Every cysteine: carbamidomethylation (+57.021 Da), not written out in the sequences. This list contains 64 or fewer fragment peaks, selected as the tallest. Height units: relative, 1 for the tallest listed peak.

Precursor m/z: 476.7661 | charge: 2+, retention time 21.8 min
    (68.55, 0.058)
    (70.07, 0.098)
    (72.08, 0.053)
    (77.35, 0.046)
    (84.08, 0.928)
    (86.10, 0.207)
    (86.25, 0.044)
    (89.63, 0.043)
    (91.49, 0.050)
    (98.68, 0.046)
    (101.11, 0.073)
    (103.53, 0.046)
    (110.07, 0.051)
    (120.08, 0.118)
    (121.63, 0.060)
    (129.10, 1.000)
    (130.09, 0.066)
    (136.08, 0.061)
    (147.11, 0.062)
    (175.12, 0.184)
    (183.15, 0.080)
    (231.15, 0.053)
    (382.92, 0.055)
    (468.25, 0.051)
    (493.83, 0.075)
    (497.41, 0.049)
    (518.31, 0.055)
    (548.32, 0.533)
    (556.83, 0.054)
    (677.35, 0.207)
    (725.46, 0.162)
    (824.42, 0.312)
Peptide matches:
- KFEPLYR | 0.95
Theoretical neutral mass: 951.5178 Da
Precursor mass error: -0.2 ppm
Bond coverage: 4 of 6
Protein: 40S ribosomal protein S24 (ASPBRDRAFT_48888, A0A1L9U4J4)
Protein positions: 59-65
Organism: Aspergillus brasiliensis
Order not fixed by the main ion series: P4-Y6
Marked peaks:
175.12,y1
548.32,y4
677.35,y5
824.42,y6
101.11,a1
468.25,p-NH3++
70.07,imm(P)
84.08,imm(K-NH3)
86.10,imm(L/I)
120.08,imm(F)
136.08,imm(Y)

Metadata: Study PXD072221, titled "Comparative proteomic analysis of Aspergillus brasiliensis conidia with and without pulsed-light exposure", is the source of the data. Sample origin: Aspergillus brasiliensis CBS 101740. The sample: strain: CBS 101740; material: conidia; treatment: untreated control; dose: 0 J/cm2. Proteolysis: trypsin. The mass spectrometer was Q Exactive HF.